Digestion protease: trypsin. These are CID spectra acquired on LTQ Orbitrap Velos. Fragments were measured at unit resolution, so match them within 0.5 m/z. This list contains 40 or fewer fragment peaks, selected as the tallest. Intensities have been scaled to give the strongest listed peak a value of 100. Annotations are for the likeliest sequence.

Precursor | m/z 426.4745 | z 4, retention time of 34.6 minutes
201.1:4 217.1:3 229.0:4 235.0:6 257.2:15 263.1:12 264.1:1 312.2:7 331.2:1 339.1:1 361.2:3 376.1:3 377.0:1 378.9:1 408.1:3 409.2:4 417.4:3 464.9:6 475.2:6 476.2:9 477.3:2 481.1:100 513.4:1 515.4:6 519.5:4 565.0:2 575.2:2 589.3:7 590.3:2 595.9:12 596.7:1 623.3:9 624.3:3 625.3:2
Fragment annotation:
257.2	y4^2
464.9	y8^2
515.4	y9^2
565.0	y10^2
481.1	y13^3
263.1	b2
595.9	b11^2
235.0	a2
Shortlist:
* FDPSQVTGDKDPIRK | 98%
Modifications: none
Chemical formula: C74H119N21O25
Calculated mass: 1701.8686 Da
Mass error: +0.2 ppm
Explained intensity: 65%
Observed mass: 1701.869 Da
Residues the ladder does not order: F1-D2, P3-Q5, G8-D11, P12-K15